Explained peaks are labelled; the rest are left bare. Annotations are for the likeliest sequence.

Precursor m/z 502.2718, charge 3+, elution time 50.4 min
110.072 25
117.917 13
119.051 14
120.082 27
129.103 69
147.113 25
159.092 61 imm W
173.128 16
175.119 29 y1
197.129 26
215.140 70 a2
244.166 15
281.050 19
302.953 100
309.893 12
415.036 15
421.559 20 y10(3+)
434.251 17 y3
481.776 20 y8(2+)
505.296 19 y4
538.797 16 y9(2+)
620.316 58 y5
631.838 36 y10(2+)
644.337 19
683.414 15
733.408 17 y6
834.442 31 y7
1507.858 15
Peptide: ELWNKTIDAMKR, 0.99
PTMs: none
Molecular formula: C66H109N19O19S
Calculated mass: 1503.7868 Da
Matched intensity: 48%
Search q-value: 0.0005
Source protein: Probable ribosome biogenesis protein RLP24 (RSL24D1, Q9UHA3)
Order not shown by the fragments: E1-L2, M10-K11

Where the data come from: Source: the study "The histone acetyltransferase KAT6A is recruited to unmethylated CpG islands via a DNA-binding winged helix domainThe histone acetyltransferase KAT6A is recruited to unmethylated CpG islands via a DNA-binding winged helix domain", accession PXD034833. This one is from Homo sapiens. Sample details: strain: HEK293; material: cells; extract: FLAG immunoprecipitation. Protein cleavage by trypsin. MS2 spectra: HCD, acquired on Q Exactive HF.